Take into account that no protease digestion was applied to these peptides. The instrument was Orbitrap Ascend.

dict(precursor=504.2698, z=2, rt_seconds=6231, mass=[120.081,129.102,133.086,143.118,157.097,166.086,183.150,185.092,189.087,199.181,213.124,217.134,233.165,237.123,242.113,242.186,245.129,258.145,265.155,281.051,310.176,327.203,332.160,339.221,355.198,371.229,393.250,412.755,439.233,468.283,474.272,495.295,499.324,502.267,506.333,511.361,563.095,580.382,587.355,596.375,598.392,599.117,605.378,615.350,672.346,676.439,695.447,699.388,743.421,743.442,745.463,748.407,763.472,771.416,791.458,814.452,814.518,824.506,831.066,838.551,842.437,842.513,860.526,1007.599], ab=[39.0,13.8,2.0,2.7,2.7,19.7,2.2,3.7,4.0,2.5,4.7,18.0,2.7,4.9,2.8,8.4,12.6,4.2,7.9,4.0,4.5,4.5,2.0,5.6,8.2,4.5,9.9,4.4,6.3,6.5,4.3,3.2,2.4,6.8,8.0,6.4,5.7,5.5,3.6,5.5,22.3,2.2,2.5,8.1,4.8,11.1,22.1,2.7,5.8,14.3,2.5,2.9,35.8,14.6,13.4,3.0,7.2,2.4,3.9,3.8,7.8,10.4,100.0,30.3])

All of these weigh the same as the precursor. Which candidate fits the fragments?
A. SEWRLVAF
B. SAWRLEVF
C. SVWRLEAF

It is A, SEWRLVAF. Count of matched b and y ions: 6 for A, 3 for B and 4 for C.

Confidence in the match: 0.99
Fragment assignments:
immonium F	120.081
y1+	166.086
b6+	771.416
y6+	791.458
a6+	743.421
y2+	237.123
b5+	672.346
a2+	189.087
y5+	605.378
Likely interfering peptide: FPSGIIKVF/2 at m/z 504.30, with b2+ 245.129, y2+ 265.155, b3+ 332.160, y3+ 393.250, b5+ 502.267, y4+ 506.333, b6+ 615.350, y6+ 676.439, b7+ 743.442, y7+ 763.472, b8+ 842.513, y8+ 860.526